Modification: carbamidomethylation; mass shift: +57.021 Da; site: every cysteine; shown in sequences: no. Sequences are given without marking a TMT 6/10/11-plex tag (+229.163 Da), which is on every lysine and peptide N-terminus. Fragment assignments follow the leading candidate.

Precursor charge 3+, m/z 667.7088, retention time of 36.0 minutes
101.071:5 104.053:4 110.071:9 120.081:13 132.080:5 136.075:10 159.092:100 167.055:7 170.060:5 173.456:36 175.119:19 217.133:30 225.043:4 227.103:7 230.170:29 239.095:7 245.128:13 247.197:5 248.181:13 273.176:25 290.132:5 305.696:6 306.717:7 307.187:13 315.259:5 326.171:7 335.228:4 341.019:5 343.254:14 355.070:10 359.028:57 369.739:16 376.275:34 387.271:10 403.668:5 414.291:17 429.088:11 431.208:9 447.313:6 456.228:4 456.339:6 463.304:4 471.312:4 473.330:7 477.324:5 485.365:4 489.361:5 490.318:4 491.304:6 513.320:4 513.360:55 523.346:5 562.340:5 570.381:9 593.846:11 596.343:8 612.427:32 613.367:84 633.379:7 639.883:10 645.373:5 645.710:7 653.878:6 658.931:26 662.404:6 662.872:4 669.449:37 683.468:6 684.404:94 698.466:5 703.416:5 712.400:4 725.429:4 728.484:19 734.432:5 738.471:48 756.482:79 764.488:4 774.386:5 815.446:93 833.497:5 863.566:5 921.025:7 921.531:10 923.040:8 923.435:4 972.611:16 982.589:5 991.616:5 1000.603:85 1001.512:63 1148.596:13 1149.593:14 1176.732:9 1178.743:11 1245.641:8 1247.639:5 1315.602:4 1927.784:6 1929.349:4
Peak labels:
y1 +R 175.119
y3 +VL 387.271
y5 +PE 613.367
y5(2+) 307.187
y6 +A 684.404
y7 +M 815.446
y9 +FW 1148.596
y10 +P 1245.641
b1 +L 343.254
b2 +A 414.291
b3 +V 513.360
b4 +V 612.427
b5 +G 669.449
b6 +S 756.482
b8 +PF 1000.603
y5-NH3 596.343
b6-H2O 738.471
b8-H2O 982.589
a1 315.259
a3 485.365
a6 728.484
a8 972.611
internal-PF-CO 217.133
internal-PE 227.103
internal-PF 245.128
internal-PEV 326.171
internal-PFW 431.208
imm(M) 104.053
imm(F) 120.081
imm(W) 159.092
intact tag 230.170
y9 iso1 1149.593
Sequence: LAVVGSPFWMAPEVLR
P(correct): 90%
Modified residues: only the fixed ones; Molecular formula: C92[13C]4H150N21[15N]O22S; Error: -3.7 ppm; Explained intensity: 61%; Backbone bonds with an ion: 13 of 15; Taxon: Homo sapiens; Residues the ladder does not order: P12-E13, V14-L15

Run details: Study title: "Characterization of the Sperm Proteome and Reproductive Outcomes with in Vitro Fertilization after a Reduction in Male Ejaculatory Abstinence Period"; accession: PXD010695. Sample source (organism): Homo sapiens. Recorded for this sample: material: sperm from semen; clinical group: normal. Proteins were cut into peptides with trypsin. MS2 spectra: HCD, acquired on Orbitrap Fusion.